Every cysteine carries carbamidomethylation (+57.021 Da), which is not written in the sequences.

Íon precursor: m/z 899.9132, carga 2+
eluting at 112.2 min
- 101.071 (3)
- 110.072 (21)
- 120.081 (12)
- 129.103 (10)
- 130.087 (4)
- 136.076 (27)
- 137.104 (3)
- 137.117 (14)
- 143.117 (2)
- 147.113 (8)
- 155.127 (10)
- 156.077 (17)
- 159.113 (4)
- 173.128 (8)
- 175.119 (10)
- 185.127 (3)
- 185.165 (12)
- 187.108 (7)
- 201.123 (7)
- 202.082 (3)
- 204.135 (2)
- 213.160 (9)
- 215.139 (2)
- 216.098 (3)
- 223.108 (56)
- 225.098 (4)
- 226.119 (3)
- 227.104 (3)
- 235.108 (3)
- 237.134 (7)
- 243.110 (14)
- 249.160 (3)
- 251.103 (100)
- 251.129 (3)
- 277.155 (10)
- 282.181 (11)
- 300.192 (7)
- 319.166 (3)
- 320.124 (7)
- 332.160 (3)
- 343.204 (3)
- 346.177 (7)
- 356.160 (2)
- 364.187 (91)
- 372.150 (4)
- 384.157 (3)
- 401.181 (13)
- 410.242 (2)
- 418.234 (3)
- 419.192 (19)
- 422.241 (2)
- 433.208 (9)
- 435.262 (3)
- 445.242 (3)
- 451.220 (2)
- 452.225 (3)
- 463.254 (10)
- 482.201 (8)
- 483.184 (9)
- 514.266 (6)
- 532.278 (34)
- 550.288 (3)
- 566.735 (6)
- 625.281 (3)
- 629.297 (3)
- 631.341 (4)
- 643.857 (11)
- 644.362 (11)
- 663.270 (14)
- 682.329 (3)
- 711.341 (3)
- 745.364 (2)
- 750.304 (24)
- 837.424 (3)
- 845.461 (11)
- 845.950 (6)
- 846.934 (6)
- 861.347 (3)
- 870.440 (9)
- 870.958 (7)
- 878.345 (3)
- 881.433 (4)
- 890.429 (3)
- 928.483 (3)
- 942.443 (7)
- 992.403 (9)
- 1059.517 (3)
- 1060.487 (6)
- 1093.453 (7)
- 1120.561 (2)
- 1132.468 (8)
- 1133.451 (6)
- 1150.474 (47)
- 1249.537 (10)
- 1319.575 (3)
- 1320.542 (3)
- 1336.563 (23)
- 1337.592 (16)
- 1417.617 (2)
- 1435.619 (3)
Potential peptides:
#1 SYLVSVGTNQSYQESH	99%
Modifications: none
Precursor mass error: -2.8 ppm
Explained intensity: 66%
Bond coverage: 12 of 15
Protein match: NBAS subunit of NRZ tethering complex (NBAS, A2RRP1)
Protein positions: 212-227
Protein's organism: Homo sapiens
Ions assigned: 101.071 -> Q immonium | 110.072 -> H immonium | 136.076 -> Y immonium | 156.077 -> y1 | 159.113 -> int. VS-CO | 185.165 -> int. LV-CO | 187.108 -> int. VS | 213.160 -> int. LV | 216.098 -> int. TN | 223.108 -> a2 | 225.098 -> y2-H2O | 243.110 -> y2 | 249.160 -> int. YL-CO | 251.103 -> b2 | 277.155 -> int. YL | 282.181 -> int. LVS-H2O | 300.192 -> int. LVS | 346.177 -> b3-H2O | 364.187 -> b3 | 372.150 -> y3 | 435.262 -> a4 | 445.242 -> b4-H2O | 463.254 -> b4 | 482.201 -> y4-H2O | 483.184 -> y4-NH3 | 532.278 -> b5-H2O | 550.288 -> b5 | 566.735 -> y10-H2O++ | 625.281 -> y11++ | 631.341 -> b6-H2O | 663.270 -> y5 | 750.304 -> y6 | 861.347 -> y7-NH3 | 992.403 -> y8 | 1093.453 -> y9 | 1132.468 -> y10-H2O | 1133.451 -> y10-NH3 | 1150.474 -> y10 | 1249.537 -> y11 | 1336.563 -> y12 | 1417.617 -> y13-H2O

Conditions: Sample: Homo sapiens. Sample conditions: material: formalin-fixed paraffin-embedded tumor tissue; clinical group: diffuse large B-cell lymphoma; mixed: patient tumor and super-SILAC cell line standard; extract: tryptic peptides, strong anion exchange fractionation. MS/MS fragmentation: HCD.